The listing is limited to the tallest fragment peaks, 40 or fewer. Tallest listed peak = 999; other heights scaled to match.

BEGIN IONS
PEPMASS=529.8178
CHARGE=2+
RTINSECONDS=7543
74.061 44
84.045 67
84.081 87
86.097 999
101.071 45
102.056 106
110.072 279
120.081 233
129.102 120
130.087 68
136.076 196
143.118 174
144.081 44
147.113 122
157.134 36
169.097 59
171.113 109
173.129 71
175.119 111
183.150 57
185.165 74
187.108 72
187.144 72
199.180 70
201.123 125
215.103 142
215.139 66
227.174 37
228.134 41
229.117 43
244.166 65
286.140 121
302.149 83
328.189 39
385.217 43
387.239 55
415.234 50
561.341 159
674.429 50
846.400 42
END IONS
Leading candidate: VN(deam)AVLPGFIK
How sure: 0.98
Modified residues: deamidation on N2; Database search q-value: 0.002; From protein: (3R)-3-hydroxyacyl-CoA dehydrogenase (dhs-25, Q19246); Protein positions: 181-190; Residues the ladder does not order: V1-N2, P6-I9
Peaks accounted for: [(147.113, "y1"), (561.341, "y5"), (674.429, "y6"), (215.103, "b2"), (286.140, "b3"), (129.102, "y1-H2O"), (130.087, "y1-NH3"), (187.108, "a2"), (143.118, "int(AV-CO)"), (171.113, "int(AV)"), (302.149, "int(PGF)"), (415.234, "int(LPGF)"), (84.081, "imm(K-NH3)"), (86.097, "imm(L/I)"), (120.081, "imm(F)")]

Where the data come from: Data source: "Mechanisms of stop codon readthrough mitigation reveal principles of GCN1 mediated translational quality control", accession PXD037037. Organisms in this study: Caenorhabditis elegans and Homo sapiens. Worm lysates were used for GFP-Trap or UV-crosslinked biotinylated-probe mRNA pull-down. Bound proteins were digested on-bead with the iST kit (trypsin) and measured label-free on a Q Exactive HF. Peptides were produced with trypsin as the protease. The spectra come from Q Exactive HF, and fragmentation was by HCD.